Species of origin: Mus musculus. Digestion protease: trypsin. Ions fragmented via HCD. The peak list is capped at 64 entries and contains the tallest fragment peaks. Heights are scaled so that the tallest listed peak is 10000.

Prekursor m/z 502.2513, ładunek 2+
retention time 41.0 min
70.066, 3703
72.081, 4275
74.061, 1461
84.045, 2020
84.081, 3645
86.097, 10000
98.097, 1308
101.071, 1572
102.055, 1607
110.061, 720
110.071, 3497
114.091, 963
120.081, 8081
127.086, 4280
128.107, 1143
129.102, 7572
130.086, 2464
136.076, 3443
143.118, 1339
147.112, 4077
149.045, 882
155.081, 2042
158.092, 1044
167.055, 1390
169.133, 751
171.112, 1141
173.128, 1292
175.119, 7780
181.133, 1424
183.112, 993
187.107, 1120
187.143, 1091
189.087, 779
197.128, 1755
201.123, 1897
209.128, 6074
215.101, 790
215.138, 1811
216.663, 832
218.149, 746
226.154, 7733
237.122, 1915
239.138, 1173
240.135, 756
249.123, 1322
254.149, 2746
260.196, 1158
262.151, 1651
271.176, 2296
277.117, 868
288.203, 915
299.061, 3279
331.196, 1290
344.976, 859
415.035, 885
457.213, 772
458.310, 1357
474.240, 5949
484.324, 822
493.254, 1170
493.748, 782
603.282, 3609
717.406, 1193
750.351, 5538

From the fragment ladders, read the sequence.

A precursor at m/z 502.2513 with charge 2+ means a neutral mass of 1002.488 Da.

Take water plus a proton (19.018) as the start and read the y series from the C-terminus:
y1 175.119: +156.101 = R
y ion 474.240: +299.121 = a stretch of undetermined residues
y ion 603.282: +129.042 = E
y ion 750.351: +147.069 = F
Gap from the last y ion to MH+: 253.14 = possibly P + R (order not shown)

b series (read from the N-terminus; start 1.007, a proton):
b ion 155.081: +154.074 = possibly G + P (order not shown)
b ion 254.149: +99.068 = V

Sequence with mass gaps: {154.074}VFE{299.121}R.

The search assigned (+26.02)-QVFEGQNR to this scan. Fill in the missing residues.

154.074 = (+26.02)-Q (calculated 154.074)
299.121 = GQN (calculated 299.123)
Peptide mass: 1002.488 Da (calculated).

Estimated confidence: very likely, 85%
Annotation:
72.081	imm. V
84.045	imm. E-18
101.071	imm. Q
102.055	imm. E
120.081	imm. F
127.086	a1
155.081	b1
158.092	y1-17
175.119	y1
226.154	a2
237.122	b2-17
254.149	b2
457.213	y4-17
474.240	y4
603.282	y5
750.351	y6